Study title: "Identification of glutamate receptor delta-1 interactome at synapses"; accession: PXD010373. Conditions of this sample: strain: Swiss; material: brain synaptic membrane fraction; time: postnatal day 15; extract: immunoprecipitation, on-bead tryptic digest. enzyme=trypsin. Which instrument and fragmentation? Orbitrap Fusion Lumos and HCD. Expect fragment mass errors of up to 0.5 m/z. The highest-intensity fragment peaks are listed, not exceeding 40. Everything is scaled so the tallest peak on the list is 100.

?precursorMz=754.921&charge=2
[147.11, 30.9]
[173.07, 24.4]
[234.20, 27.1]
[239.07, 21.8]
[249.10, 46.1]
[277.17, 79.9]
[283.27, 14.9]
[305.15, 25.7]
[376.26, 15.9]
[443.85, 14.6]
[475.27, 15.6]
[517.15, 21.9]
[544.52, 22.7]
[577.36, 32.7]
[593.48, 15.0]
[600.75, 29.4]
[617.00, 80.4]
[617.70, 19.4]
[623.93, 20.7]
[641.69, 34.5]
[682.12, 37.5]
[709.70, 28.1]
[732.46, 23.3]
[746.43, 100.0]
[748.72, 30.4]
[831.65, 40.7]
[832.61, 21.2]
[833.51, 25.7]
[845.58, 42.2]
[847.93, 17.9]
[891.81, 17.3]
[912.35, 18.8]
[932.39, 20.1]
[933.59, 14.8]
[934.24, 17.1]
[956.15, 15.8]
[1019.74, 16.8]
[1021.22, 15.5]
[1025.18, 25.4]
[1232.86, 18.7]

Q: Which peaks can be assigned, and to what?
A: 147.11: y1+, 234.20: y2+, 249.10: a2+, 277.17: b2+, 305.15: y3+, 376.26: b3+, 475.27: y5+, 577.36: b5+, 617.00: y12++, 682.12: b13++, 833.51: y8+, 1019.74: y10+, 1232.86: y12+

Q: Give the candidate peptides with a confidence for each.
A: LYVNSVKETGLASK
Match confidence: firm, 99%

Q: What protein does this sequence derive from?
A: Rho guanine nucleotide exchange factor TIAM1 (Tiam1, Q60610), residues 873 to 886.